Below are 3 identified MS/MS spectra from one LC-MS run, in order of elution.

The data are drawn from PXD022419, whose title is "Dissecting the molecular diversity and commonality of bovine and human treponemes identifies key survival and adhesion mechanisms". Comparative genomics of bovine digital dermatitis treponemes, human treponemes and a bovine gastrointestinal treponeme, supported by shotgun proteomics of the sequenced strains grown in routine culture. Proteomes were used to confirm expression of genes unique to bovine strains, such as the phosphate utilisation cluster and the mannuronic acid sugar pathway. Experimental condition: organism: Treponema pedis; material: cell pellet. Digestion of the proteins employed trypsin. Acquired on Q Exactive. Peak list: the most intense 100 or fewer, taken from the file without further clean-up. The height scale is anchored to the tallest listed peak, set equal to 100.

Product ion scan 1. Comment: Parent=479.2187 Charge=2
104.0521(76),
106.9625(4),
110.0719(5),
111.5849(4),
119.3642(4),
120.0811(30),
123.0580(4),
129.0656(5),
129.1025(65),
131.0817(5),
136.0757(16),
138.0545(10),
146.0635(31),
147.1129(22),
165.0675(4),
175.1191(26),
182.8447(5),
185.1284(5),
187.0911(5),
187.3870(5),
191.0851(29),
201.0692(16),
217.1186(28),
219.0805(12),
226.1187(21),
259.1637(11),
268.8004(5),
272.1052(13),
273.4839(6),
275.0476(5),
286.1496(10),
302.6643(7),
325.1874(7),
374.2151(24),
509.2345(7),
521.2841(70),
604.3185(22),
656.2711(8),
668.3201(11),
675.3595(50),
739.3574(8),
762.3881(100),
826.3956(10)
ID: MSAM(ox)FAQR, very strong, 99%
Precursor error: +2.1 ppm
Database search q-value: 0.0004
Matched peaks: 104.0521 (M immonium), 120.0811 (F immonium), 175.1191 (y1), 191.0851 (a2), 201.0692 (b2-H2O), 219.0805 (b2), 272.1052 (b3-H2O), 286.1496 (y2-NH3), 374.2151 (y3), 521.2841 (y4), 604.3185 (y5-CH4SO), 668.3201 (y5), 675.3595 (y6-CH4SO), 739.3574 (y6), 762.3881 (y7-CH4SO), 826.3956 (y7)

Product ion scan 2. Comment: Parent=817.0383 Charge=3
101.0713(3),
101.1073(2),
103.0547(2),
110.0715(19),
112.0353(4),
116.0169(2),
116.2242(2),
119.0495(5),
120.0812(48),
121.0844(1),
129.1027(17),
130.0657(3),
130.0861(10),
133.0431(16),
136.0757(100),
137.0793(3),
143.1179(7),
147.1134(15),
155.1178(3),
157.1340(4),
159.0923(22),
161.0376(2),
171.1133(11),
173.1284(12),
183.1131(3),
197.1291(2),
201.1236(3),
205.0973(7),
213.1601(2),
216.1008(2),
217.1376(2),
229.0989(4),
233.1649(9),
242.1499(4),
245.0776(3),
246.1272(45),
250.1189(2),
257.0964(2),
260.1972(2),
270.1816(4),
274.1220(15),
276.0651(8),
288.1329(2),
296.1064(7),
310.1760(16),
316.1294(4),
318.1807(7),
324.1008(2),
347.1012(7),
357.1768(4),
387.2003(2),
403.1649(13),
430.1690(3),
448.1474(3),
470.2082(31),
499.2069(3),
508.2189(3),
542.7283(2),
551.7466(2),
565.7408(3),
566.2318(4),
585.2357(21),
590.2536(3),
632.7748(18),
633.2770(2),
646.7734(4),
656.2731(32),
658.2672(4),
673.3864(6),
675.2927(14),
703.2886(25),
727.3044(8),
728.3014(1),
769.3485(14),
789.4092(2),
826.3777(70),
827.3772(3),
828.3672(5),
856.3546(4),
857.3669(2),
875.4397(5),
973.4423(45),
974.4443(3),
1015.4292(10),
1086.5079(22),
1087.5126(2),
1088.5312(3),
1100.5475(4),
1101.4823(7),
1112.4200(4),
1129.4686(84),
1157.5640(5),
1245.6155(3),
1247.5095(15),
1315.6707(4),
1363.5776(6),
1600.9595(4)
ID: C(cam)LEYHPTNNYALFGLADC(cam)YK, very strong, 99%
Precursor error: +2.1 ppm
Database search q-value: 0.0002
Source protein: TPR protein (TPE_1900, S6A8T2)
Matched peaks: 101.1073 (K immonium), 110.0715 (H immonium), 120.0812 (F immonium), 121.0844 (F immonium 13C), 129.1027 (y1-H2O), 130.0861 (y1-NH3), 133.0431 (a1), 136.0757 (Y immonium), 137.0793 (Y immonium 13C), 143.1179 (internal GL-CO), 147.1134 (y1), 171.1133 (internal GL), 205.0973 (internal FG), 242.1499 (internal GLA), 246.1272 (a2), 274.1220 (b2), 276.0651 (internal DC(cam)), 296.1064 (internal C(cam)Y-CO), 310.1760 (y2), 318.1807 (internal LFG), 324.1008 (internal C(cam)Y), 347.1012 (internal ADC(cam)), 357.1768 (internal GLAD), 403.1649 (b3), 430.1690 (internal EYH), 470.2082 (y3), 499.2069 (b8-H2O^2+), 508.2189 (b8^2+), 566.2318 (b4), 585.2357 (y4), 590.2536 (internal PTNNY), 646.7734 (b10^2+), 656.2731 (y5), 675.2927 (a5), 703.2886 (b5), 769.3485 (y6), 826.3777 (y7), 827.3772 (y7 13C), 973.4423 (y8), 974.4443 (y8 13C), 1015.4292 (b8), 1101.4823 (a9), 1129.4686 (b9), 1157.5640 (y10), 1363.5776 (b11)

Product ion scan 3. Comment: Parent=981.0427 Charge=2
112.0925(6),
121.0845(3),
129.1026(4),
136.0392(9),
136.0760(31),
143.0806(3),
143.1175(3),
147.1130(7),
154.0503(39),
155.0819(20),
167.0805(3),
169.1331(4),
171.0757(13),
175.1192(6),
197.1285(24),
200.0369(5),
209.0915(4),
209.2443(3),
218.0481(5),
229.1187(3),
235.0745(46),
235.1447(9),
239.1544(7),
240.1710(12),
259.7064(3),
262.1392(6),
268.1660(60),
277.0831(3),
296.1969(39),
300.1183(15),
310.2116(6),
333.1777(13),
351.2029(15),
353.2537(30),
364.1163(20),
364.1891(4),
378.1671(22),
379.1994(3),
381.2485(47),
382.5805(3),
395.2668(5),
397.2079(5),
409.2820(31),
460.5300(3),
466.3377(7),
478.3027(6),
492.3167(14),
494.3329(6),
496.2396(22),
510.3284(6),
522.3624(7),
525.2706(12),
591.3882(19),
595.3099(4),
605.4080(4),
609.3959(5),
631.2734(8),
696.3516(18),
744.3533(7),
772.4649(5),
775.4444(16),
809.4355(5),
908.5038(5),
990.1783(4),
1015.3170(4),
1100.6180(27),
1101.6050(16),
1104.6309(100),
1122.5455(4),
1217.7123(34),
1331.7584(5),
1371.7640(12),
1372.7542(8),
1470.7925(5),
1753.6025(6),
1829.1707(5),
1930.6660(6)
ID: SM(ox)EPGLIIPVVITVYADK, very strong, 99%
Precursor error: +6.0 ppm
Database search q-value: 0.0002
Source protein: Large ribosomal subunit protein uL11 (rplK, S5ZS92)
Matched peaks: 129.1026 (y1-H2O), 136.0760 (Y immonium), 147.1130 (y1), 171.0757 (b2-CH4SO), 235.0745 (b2), 262.1392 (y2), 268.1660 (internal PGL), 296.1969 (internal PVV), 300.1183 (b3-CH4SO), 310.2116 (internal IPV), 333.1777 (y3), 364.1163 (b3), 364.1891 (internal TVY), 381.2485 (internal PGLI), 397.2079 (internal EPGL), 409.2820 (internal IPVV), 494.3329 (internal PGLII), 496.2396 (y4), 510.3284 (internal PVVIT), 591.3882 (internal PGLIIP), 595.3099 (y5), 609.3959 (internal PVVITV), 631.2734 (b6), 696.3516 (y6), 744.3533 (b7), 809.4355 (y7), 908.5038 (y8), 1104.6309 (y10), 1217.7123 (y11)